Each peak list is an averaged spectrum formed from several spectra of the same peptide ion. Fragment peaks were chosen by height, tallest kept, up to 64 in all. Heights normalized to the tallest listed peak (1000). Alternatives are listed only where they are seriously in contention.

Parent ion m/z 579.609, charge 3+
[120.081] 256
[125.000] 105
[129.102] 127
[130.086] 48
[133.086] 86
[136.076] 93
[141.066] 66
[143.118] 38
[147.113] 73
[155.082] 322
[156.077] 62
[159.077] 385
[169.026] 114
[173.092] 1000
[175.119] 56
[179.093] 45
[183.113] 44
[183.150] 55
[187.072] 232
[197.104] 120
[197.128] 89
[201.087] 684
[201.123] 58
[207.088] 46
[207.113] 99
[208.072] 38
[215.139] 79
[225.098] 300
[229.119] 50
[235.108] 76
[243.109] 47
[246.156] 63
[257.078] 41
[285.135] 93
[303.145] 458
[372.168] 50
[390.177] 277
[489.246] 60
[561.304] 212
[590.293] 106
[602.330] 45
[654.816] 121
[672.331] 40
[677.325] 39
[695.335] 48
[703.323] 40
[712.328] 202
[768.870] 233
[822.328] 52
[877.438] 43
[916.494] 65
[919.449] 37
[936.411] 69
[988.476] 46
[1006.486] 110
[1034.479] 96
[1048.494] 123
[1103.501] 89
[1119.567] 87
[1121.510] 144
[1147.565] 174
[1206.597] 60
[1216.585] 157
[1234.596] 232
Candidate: AELDEYREELVSHF
Assignment confidence: 99%
Explained intensity: 50%
Taxon: Escherichia coli
Residues whose order the peaks leave open: A1-E2, Y6-E9, H13-F14
Assigned peaks:
173.09 → a2+
201.09 → b2+
303.15 → y2+
225.10 → internal SH
390.18 → y3+
120.08 → F immonium
768.87 → y12++
712.33 → y11++
654.82 → y10++
197.10 → internal SH-CO
590.29 → y9++
136.08 → Y immonium
285.14 → y2-H2O+
489.25 → y4+
201.12 → internal LD-CO
229.12 → internal LD
372.17 → y3-H2O+
207.09 → internal SH-H2O
602.33 → y5+
703.32 → y11-H2O++

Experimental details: The material is from Escherichia coli. The spectra were recorded with HCD fragmentation.